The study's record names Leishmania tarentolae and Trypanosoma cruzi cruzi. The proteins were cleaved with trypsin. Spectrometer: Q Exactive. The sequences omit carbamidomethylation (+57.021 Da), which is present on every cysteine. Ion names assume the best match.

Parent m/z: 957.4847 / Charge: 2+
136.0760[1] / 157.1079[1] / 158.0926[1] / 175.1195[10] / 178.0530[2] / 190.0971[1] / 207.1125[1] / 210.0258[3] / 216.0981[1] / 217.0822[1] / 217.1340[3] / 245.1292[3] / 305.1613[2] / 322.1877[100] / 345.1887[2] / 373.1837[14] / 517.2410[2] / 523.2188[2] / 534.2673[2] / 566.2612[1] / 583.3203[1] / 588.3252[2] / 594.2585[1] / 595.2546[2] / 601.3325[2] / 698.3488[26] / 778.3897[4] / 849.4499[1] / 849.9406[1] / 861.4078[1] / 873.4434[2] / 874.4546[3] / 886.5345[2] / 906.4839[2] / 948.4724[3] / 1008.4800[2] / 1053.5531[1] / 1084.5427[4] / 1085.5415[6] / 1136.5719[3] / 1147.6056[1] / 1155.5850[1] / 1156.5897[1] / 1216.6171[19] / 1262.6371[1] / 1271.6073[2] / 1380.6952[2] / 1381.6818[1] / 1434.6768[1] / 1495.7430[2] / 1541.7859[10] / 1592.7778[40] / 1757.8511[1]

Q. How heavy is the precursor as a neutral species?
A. Mass (neutral) 1912.955 Da, computed as (m/z − 1.00728) × 2.

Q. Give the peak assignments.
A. y_1+ at 175.1195, y_2+ at 322.1877, y_4+ at 534.2673, y_6+ at 778.3897, y_7+ at 906.4839, y_8+ at 1053.5531, y_9+ at 1216.6171, y_12+ at 1541.7859, y_13++ at 849.4499, b_2+ at 217.0822, b_3+ at 373.1837, b_5+ at 583.3203, b_6+ at 698.3488, b_7+ at 861.4078, b_8+ at 1008.4800, b_9+ at 1136.5719, b_11+ at 1380.6952, b_13+ at 1592.7778, y_1-H2O+ at 157.1079, y_1-NH3+ at 158.0926, y_2-NH3+ at 305.1613, y_4-NH3+ at 517.2410, a_3+ at 345.1887, precursor-H2O++ at 948.4724, int. PF-CO at 217.1340, int. PF at 245.1292, Y immonium at 136.0760

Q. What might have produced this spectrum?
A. {"SERPLDYFKPFPDFR": "99%"}